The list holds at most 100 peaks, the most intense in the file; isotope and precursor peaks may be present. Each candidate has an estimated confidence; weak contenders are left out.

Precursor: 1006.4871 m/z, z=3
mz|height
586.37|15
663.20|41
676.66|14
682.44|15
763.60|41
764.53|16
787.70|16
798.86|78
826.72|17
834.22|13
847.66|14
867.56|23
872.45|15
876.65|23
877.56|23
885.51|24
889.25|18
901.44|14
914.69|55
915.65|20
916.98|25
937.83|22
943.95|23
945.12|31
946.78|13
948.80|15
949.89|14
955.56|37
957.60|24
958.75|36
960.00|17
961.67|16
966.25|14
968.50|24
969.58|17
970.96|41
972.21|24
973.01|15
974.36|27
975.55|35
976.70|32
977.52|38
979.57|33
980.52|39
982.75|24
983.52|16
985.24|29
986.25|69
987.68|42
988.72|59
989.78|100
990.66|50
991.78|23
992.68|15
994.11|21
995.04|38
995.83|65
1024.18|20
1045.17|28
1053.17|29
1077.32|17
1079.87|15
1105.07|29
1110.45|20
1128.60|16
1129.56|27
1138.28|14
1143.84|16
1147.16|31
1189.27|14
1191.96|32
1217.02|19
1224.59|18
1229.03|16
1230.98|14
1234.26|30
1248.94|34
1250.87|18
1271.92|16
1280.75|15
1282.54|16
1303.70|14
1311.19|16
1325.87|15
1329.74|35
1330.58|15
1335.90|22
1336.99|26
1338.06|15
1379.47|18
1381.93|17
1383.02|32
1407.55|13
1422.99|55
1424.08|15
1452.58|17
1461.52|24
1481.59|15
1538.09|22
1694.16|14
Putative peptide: PSASQDEAKPVVDGVDSSGSDLLSSEVVDK (confidence 0.99)
Intensity explained: 28% | Backbone bonds with an ion: 12 of 29 | Neutral mass: 3016.439 Da | Stretches of unproven order: P1-D6, E7-K9, P10-D13, G14-V15, S25-K30
Assigned peaks: 676.66 y6, 763.60 y7, 989.78 y9, 1191.96 y11, 1248.94 y12, 1335.90 y13, 1422.99 y14, 1538.09 y15, 1694.16 y17, 847.66 y17 2+, 1217.02 y24 2+, 914.69 b9, 663.20 b13 2+, 798.86 b16 2+, 957.60 b20 2+, 948.80 b20-H2O 2+, 876.65 y8 or b18-H2O 2+, 1381.93 b14 or y27 2+, 764.53 y7 isotope, 915.65 b9 isotope, 990.66 y9 isotope, 1424.08 y14 isotope

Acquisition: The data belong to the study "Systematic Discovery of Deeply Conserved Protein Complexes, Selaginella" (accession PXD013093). The analysed material came from Selaginella moellendorffii. The sample: run type: fraction series; material: green tissue; extract: native protein extract, size exclusion chromatography; fraction: SEC fraction 12. Digestion of the proteins employed trypsin. Instrument used: Orbitrap Fusion Lumos. Fragments were measured at unit resolution, so match them within 0.5 m/z.